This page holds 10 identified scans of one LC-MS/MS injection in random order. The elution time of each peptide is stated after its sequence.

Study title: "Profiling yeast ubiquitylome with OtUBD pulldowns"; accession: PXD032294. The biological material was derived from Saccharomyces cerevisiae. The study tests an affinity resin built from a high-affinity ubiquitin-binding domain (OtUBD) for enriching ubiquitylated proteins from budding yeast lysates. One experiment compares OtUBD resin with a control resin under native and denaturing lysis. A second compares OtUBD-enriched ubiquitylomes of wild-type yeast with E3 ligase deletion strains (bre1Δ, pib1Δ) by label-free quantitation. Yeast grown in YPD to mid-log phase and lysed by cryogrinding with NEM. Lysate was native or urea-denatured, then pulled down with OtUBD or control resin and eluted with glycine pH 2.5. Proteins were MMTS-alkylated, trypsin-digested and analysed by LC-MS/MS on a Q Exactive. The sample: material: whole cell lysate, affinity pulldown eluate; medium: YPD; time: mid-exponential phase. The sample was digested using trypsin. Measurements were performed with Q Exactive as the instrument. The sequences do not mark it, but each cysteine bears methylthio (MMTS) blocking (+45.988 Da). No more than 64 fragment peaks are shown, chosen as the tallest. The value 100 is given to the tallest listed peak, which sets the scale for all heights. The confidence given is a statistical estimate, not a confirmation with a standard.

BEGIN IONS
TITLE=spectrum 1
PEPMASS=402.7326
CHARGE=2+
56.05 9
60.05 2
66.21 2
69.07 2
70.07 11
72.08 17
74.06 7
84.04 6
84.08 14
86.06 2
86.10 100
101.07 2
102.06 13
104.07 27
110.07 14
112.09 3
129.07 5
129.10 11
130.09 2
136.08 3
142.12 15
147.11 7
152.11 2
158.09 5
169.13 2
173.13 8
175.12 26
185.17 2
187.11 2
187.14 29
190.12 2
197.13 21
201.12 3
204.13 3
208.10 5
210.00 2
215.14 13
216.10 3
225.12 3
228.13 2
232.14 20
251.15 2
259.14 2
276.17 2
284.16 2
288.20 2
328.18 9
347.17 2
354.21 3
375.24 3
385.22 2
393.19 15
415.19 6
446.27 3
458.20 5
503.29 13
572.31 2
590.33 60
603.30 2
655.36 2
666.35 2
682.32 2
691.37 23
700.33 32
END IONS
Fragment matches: 175.12 (y1 +R) | 276.17 (y2 +T) | 375.24 (y3 +V) | 446.27 (y4 +A) | 503.29 (y5 +G) | 590.33 (y6 +S) | 691.37 (y7 +T) | 215.14 (b2 +IT) | 158.09 (y1-NH3) | 259.14 (y2-NH3) | 572.31 (y6-H2O) | 197.13 (b2-H2O) | 284.16 (b3-H2O) | 187.14 (a2) | 101.07 (GA-CO internal) | 129.07 (GA internal) | 173.13 (VT-CO internal) | 201.12 (VT internal) | 216.10 (SGA internal) | 228.13 (GAV internal) | 60.05 (Imm-S) | 72.08 (Imm-V) | 74.06 (Imm-T) | 86.10 (Imm-L/I) | 112.09 (Imm-R-NH3)
Peptide: ITSGAVTR
Certainty: 99%
Retention time: 27.1 min

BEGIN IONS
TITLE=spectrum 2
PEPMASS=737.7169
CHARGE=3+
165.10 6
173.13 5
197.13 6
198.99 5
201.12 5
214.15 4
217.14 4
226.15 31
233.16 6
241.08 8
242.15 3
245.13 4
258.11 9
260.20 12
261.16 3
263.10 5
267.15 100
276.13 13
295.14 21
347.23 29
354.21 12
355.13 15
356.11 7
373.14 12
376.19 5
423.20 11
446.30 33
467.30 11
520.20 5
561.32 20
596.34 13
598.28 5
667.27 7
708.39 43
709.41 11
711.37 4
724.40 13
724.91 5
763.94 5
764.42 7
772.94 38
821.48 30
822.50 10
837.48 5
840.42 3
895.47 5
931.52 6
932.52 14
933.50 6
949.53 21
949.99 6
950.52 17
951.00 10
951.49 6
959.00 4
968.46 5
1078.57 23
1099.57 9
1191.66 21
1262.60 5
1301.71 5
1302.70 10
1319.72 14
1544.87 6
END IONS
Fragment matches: 260.20 (y2 +LK) | 347.23 (y3 +S) | 446.30 (y4 +V) | 561.32 (y5 +D) | 708.39 (y6 +F) | 821.48 (y7 +L) | 949.53 (y8 +Q) | 1078.57 (y9 +E) | 1191.66 (y10 +L) | 596.34 (y10++) | 1319.72 (y11 +Q) | 1544.87 (y13 +PK) | 772.94 (y13++) | 959.00 (y16++ +QED) | 295.14 (b2 +FF) | 423.20 (b3 +Q) | 667.27 (b5 +ED) | 1262.60 (b10) | 931.52 (y8-H2O) | 932.52 (y8-NH3) | 1301.71 (y11-H2O) | 1302.70 (y11-NH3) | 763.94 (y13-H2O++) | 764.42 (y13-NH3++) | 949.99 (y16-H2O++) | 267.15 (a2) | 173.13 (SL-CO internal) | 201.12 (SL internal) | 214.15 (QL-CO internal) | 226.15 (PK internal) | 233.16 (LF-CO internal) | 242.15 (QL internal) | 258.11 (QE internal) | 261.16 (LF internal) | 263.10 (FD internal) | 276.13 (FQ internal) | 354.21 (PKQ internal) | 355.13 (QED-H2O internal) | 373.14 (QED internal) | 376.19 (LFD internal) | 467.30 (PKQL internal) | 520.20 (FQED internal) | 724.40 (PKQLEQ internal)
Peptide: FFQEDPKQLEQLFDVSLK
Certainty: 99%
Retention time: 157.5 min

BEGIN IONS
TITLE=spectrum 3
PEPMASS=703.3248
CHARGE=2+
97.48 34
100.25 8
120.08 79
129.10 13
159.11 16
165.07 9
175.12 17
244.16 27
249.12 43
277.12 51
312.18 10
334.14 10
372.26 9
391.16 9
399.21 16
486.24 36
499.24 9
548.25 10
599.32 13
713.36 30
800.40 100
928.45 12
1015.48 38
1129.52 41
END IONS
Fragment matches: 175.12 (y1 +R) | 312.18 (y2 +H) | 399.21 (y3 +S) | 486.24 (y4 +S) | 599.32 (y5 +L) | 713.36 (y6 +N) | 800.40 (y7 +S) | 928.45 (y8 +Q) | 1015.48 (y9 +S) | 1129.52 (y10 +N) | 277.12 (b2 +FE) | 391.16 (b3 +N) | 499.24 (y9-H2O++) | 249.12 (a2) | 120.08 (Imm-F)
Peptide: FENSQSNLSSHR
Certainty: 99%
Retention time: 31.7 min

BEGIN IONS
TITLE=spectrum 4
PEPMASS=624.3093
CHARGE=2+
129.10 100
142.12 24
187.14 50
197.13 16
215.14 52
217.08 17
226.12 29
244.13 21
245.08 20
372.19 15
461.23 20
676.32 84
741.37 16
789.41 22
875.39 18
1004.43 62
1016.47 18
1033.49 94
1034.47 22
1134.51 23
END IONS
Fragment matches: 461.23 (y4) | 676.32 (y6 +NT) | 789.41 (y7 +I) | 215.14 (b2 +LT) | 129.10 (y1-H2O) | 244.13 (y2-H2O) | 372.19 (y3-H2O) | 197.13 (b2-H2O) | 187.14 (a2) | 217.08 (TD internal) | 245.08 (DE internal)
Peptide: LTDEINTAQDK
Certainty: 99%
Retention time: 46.0 min

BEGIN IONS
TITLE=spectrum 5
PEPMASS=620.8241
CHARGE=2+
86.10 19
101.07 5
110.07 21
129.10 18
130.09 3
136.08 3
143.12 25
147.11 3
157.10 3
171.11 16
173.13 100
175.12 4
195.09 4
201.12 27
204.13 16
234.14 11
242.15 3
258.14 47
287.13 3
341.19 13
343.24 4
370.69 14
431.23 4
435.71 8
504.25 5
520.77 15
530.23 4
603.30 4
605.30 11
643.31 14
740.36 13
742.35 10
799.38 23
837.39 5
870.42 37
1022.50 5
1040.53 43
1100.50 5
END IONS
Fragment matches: 147.11 (y1 +K) | 204.13 (y2 +G) | 341.19 (y3 +H) | 504.25 (y4 +Y) | 605.30 (y5 +T) | 799.38 (y7 +GH) | 870.42 (y8 +A) | 435.71 (y8++) | 1040.53 (y10 +GI) | 520.77 (y10++) | 201.12 (b2 +TV) | 258.14 (b3 +G) | 129.10 (y1-H2O) | 130.09 (y1-NH3) | 173.13 (a2) | 143.12 (GI-CO internal) | 157.10 (VG internal) | 171.11 (GI internal) | 195.09 (GH internal) | 242.15 (GIA internal) | 86.10 (Imm-L/I) | 110.07 (Imm-H) | 136.08 (Imm-Y)
Peptide: TVGIAGHTYHGK
Certainty: 99%
Retention time: 35.4 min

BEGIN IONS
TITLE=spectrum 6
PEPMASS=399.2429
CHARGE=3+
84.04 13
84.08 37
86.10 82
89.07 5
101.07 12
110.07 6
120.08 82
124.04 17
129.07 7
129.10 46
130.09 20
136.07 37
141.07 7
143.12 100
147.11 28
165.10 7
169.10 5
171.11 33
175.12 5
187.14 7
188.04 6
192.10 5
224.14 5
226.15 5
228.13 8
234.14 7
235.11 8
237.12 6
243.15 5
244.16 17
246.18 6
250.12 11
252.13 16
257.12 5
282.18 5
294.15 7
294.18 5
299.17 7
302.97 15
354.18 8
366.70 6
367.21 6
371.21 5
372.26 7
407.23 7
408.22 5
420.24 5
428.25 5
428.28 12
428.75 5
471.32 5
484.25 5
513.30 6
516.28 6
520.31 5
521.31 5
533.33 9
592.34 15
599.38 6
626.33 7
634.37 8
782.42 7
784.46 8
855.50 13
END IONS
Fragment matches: 147.11 (y1 +K) | 244.16 (y2 +P) | 372.26 (y3 +K) | 471.32 (y4 +V) | 599.38 (y5 +Q) | 784.46 (y7 +GQ) | 855.50 (y8 +A) | 171.11 (b2 +GL) | 228.13 (b3 +G) | 129.10 (y1-H2O) | 130.09 (y1-NH3) | 226.15 (y2-H2O) | 143.12 (a2) | 257.12 (AGQ internal) | 299.17 (GIAG internal) | 84.04 (Imm-Q-NH3) | 84.08 (Imm-K-NH3) | 86.10 (Imm-L/I) | 101.07 (Imm-Q)
Peptide: GLGIAGQQVKPK
Certainty: 99%
Retention time: 51.6 min

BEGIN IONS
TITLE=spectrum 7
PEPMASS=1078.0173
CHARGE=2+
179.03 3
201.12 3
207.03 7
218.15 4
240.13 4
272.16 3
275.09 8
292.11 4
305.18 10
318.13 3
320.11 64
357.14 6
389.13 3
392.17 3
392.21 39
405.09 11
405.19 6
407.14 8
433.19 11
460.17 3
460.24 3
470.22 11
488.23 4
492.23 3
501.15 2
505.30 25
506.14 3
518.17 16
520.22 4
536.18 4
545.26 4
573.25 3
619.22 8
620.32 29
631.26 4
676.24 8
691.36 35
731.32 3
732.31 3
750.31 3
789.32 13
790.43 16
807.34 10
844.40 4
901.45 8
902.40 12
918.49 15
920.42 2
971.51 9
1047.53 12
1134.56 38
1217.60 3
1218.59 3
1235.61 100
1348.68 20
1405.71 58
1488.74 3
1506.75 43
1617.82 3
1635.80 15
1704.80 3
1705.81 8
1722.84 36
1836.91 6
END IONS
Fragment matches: 218.15 (y2 +AK) | 305.18 (y3 +S) | 392.21 (y4 +S) | 505.30 (y5 +I) | 620.32 (y6 +D) | 691.36 (y7 +A) | 790.43 (y8 +V) | 918.49 (y9 +Q) | 1047.53 (y10 +E) | 1134.56 (y11 +S) | 1235.61 (y12 +T) | 1348.68 (y13 +I) | 1405.71 (y14 +G) | 1506.75 (y15 +T) | 1635.80 (y16 +E) | 1722.84 (y17 +S) | 207.03 (b2 +GC) | 320.11 (b3 +I) | 433.19 (b4 +I) | 520.22 (b5 +S) | 750.31 (b7 +ET) | 807.34 (b8 +G) | 920.42 (b9 +I) | 201.12 (y2-NH3) | 1217.60 (y12-H2O) | 1218.59 (y12-NH3) | 1488.74 (y15-H2O) | 1705.81 (y17-NH3) | 631.26 (b6-H2O) | 732.31 (b7-H2O) | 789.32 (b8-H2O) | 902.40 (b9-H2O) | 179.03 (a2) | 292.11 (a3) | 405.19 (a4) | 492.23 (a5) | 272.16 (TGI internal) | 318.13 (SET internal)
Peptide: GCIISETGITSEQVADISSAK
Certainty: 99%
Retention time: 129.3 min

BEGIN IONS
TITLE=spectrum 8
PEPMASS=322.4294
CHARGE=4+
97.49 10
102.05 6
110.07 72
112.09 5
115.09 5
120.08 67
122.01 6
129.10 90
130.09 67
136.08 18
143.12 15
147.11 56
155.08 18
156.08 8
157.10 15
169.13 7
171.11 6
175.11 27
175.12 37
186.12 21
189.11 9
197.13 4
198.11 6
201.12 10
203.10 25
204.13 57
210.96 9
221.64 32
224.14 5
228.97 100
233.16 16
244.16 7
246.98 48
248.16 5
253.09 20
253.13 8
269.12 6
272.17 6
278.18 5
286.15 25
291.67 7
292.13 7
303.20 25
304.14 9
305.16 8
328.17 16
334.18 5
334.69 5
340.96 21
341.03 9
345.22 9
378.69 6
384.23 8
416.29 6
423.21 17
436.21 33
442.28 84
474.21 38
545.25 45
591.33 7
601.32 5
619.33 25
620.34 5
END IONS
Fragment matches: 147.11 (y1 +K) | 204.13 (y2 +G) | 303.20 (y3 +V) | 416.29 (y4 +I) | 334.69 (y6++ +HD) | 384.23 (y7++ +V) | 286.15 (b2 +ER) | 423.21 (b3 +H) | 619.33 (b5 +PV) | 378.69 (b6++ +H) | 436.21 (b7++ +D) | 129.10 (y1-H2O) | 130.09 (y1-NH3) | 186.12 (y2-H2O) | 269.12 (b2-NH3) | 203.10 (b3-H2O++) | 601.32 (b5-H2O) | 102.05 (a1) | 591.33 (a5) | 334.18 (HPV internal) | 110.07 (Imm-H) | 112.09 (Imm-R-NH3)
Peptide: ERHPVHDIVGK
Certainty: 99%
Retention time: 29.2 min

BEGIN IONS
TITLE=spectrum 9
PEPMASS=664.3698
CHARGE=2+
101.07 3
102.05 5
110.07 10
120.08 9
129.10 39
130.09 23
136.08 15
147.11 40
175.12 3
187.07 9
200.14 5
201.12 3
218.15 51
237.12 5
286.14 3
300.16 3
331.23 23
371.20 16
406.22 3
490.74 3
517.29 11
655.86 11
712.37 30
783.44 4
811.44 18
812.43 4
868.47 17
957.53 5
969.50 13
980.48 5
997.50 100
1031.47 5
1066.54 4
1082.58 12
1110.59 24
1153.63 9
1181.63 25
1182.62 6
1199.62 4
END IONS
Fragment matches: 147.11 (y1 +K) | 218.15 (y2 +A) | 331.23 (y3 +I) | 517.29 (y5 +GE) | 957.53 (y9) | 371.20 (b3 +RVD) | 712.37 (b6 +LNN) | 811.44 (b7 +V) | 406.22 (b7++) | 868.47 (b8 +G) | 997.50 (b9 +E) | 1110.59 (b10 +I) | 1181.63 (b11 +A) | 129.10 (y1-H2O) | 130.09 (y1-NH3) | 200.14 (y2-H2O) | 201.12 (y2-NH3) | 1153.63 (y11-H2O) | 980.48 (b9-NH3) | 490.74 (b9-NH3++) | 969.50 (a9) | 655.86 (p-NH3++) | 187.07 (GE internal) | 286.14 (VGE internal) | 300.16 (GEI internal) | 102.05 (Imm-E)
Peptide: RVDLNNVGEIAK
Certainty: 99%
Retention time: 72.9 min

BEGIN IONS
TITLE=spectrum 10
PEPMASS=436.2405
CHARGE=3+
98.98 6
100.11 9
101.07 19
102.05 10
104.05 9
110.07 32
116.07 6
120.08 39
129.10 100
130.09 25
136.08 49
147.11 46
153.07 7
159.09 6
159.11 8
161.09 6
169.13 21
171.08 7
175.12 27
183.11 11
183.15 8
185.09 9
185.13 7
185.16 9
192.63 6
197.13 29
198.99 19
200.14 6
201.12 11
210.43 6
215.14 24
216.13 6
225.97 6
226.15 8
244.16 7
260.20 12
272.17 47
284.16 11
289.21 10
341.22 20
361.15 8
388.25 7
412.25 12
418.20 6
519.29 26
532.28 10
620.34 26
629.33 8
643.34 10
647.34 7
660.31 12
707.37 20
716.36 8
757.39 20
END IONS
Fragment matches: 147.11 (y1 +K) | 260.20 (y2 +I) | 388.25 (y3 +Q) | 519.29 (y4 +M) | 620.34 (y5 +T) | 707.37 (y6 +S) | 216.13 (b2 +KS) | 412.25 (b4 +PV) | 129.10 (y1-H2O) | 130.09 (y1-NH3) | 284.16 (SPV internal) | 361.15 (TMQ internal) | 101.07 (Imm-Q) | 104.05 (Imm-M)
Peptide: KSPVSTSTMQIK
Certainty: 99%
Retention time: 53.5 min